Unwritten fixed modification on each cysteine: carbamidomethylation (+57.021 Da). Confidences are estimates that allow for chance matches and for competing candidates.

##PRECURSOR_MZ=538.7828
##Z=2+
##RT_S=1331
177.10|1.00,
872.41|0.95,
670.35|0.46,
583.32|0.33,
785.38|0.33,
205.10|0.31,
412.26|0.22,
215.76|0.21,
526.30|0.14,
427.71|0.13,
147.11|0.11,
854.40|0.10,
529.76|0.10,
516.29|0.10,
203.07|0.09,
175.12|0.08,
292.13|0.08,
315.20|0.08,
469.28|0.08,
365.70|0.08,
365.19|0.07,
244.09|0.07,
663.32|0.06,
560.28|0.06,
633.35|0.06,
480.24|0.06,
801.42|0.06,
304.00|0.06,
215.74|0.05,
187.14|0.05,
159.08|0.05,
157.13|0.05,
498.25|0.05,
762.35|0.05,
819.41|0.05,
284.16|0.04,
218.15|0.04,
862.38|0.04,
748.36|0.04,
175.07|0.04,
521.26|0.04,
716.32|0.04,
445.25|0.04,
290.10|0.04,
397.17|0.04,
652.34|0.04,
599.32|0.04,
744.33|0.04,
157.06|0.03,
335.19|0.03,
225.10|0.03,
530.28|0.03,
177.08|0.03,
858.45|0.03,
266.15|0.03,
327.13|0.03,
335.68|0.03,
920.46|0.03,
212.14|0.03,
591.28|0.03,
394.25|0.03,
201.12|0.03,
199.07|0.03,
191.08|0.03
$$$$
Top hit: VGTGEGAGISTK - 90%
Mass error: +0.1 ppm
Matched intensity: 5%
Cleavages seen: 5 of 11
Protein match: Cholesterol side-chain cleavage enzyme, mitochondrial (CYP11A1, P00189)
Observed mass: 1075.551 Da
Order not fixed by the main ion series: V1-G2, G4-E5, G6-I9, S10-T11
Assignments: 147.11 (y1), 335.19 (y3), 633.35 (y7), 819.41 (y9), 920.46 (y10), 480.24 (y11-H2O++)

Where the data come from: The analysed material came from Bos taurus. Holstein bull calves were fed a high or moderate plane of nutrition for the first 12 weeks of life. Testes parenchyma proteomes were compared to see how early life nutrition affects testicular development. Sample conditions: material: testes parenchyma. The peptides result from digestion with trypsin. The mass spectrometer used was Q Exactive, with HCD as the fragmentation method.